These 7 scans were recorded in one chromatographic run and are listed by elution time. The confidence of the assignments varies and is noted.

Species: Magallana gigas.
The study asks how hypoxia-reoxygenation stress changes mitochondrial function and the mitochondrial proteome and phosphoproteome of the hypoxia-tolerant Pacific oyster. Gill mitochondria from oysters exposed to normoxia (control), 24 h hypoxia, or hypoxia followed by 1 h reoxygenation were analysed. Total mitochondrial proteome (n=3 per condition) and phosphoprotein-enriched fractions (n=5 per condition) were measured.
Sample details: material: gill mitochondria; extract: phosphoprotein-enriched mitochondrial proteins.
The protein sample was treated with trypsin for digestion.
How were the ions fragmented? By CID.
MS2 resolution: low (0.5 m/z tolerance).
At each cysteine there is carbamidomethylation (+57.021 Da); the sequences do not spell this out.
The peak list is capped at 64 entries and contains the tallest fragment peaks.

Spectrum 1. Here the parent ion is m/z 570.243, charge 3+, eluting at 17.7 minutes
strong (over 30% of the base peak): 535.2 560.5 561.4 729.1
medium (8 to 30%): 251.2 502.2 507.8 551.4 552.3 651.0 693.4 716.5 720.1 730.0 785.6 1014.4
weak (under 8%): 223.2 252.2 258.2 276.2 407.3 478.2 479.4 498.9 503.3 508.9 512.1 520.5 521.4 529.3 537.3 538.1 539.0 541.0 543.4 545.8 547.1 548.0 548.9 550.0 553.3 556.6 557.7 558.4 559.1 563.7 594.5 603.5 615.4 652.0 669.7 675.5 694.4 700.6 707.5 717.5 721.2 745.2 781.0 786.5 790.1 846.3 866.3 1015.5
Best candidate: NEDNSDESTNVLDEK
Match confidence: moderate, 65%
Peak annotations: 276.2 = y2 +EK; 560.5 = b5; 651.0 = b12-H2O²⁺

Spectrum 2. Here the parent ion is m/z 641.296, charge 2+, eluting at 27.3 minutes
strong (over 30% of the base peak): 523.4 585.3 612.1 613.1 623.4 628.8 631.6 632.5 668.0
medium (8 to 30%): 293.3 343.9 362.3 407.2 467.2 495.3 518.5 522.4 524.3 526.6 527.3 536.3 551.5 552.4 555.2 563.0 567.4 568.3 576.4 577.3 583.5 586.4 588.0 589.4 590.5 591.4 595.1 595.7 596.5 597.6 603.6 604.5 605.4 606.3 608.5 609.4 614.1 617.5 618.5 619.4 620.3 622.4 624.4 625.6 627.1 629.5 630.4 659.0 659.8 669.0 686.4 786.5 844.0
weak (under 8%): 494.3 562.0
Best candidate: no reliable match

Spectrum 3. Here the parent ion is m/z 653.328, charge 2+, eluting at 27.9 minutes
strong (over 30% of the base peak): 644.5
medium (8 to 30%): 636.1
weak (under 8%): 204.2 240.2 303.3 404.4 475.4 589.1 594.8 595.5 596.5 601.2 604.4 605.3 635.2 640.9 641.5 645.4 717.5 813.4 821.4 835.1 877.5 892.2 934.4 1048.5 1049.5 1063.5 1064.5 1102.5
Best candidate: unidentified

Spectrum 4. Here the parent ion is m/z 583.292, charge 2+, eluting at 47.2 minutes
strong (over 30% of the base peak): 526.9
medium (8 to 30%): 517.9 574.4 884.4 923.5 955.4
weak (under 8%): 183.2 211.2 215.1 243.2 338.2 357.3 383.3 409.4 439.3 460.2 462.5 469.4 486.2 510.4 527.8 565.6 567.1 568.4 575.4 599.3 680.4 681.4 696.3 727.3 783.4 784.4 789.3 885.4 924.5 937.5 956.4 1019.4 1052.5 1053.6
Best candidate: none found

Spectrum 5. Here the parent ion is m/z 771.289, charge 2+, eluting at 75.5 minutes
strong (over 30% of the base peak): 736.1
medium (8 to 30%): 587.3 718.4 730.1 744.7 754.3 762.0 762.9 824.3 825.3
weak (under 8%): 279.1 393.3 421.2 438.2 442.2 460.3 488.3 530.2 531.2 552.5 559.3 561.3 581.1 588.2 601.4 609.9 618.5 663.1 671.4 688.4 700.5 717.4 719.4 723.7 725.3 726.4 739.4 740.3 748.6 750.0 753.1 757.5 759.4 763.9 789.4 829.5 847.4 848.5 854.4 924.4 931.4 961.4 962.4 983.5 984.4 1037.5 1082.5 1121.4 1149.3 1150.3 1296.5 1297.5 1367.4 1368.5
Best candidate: unassigned

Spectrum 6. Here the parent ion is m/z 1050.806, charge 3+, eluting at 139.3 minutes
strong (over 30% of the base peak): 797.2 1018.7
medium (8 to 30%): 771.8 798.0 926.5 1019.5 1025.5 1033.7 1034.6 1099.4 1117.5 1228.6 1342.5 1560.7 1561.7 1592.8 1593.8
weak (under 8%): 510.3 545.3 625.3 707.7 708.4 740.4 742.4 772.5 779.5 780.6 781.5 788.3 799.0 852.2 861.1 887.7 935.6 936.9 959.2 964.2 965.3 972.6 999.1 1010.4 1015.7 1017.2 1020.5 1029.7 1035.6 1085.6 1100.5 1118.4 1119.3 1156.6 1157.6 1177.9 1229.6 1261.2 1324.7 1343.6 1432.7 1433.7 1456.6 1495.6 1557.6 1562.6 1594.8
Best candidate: none found

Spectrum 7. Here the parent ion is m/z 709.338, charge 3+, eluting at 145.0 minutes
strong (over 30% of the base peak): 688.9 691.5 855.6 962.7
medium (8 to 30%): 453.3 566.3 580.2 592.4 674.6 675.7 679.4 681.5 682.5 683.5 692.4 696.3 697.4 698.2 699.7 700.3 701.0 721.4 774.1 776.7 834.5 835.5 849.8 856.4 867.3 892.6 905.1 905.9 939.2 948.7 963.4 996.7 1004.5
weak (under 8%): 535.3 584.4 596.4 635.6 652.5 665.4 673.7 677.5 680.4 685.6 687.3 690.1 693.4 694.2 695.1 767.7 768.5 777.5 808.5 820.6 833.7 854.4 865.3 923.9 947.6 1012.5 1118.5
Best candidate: TTDVYDQMVNHFWGSVVK
Match confidence: moderate, 75%
Peak annotations: 652.5 = y11²⁺; 774.1 = y13²⁺ +DQ; 855.6 = y14²⁺ +Y; 905.1 = y15²⁺ +V; 962.7 = y16²⁺ +D; 580.2 = b5; 584.4 = b10²⁺